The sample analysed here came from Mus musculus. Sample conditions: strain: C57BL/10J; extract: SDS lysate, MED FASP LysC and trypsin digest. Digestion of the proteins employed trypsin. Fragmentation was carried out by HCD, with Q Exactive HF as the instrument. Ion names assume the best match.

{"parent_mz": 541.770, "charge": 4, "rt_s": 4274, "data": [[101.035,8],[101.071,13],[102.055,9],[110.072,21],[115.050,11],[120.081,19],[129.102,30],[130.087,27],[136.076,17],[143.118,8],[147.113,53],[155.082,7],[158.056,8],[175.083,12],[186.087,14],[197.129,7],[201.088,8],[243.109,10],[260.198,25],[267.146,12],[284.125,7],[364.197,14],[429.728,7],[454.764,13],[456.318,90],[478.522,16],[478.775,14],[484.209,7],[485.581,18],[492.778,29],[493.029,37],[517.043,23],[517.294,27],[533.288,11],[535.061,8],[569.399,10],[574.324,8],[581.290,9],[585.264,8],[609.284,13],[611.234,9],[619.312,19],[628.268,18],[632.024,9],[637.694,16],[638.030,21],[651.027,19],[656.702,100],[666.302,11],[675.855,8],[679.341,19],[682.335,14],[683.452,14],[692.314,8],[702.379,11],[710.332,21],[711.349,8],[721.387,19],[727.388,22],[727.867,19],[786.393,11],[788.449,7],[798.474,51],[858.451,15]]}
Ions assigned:
147.113: y1
574.324: y5
721.387: y6
858.451: y7
429.728: y7++
679.341: y12++
727.867: y13++
485.581: y13+++
609.284: b5
710.332: b6
129.102: y1-H2O
130.087: y1-NH3
692.314: b6-H2O
581.290: a5
682.335: a6
284.125: int. PGE
102.055: imm. E
110.072: imm. H
120.081: imm. F
136.076: imm. Y
Sequence: TYRGMTPGEAEIHFLENAK
Match confidence: strong
Runners-up: none close
From protein: Band 4.1-like protein 1 (Epb41l1, Q9Z2H5) | Residues: 260-278 | Residues the ladder does not order: T1-M5, G8-I12, L15-A18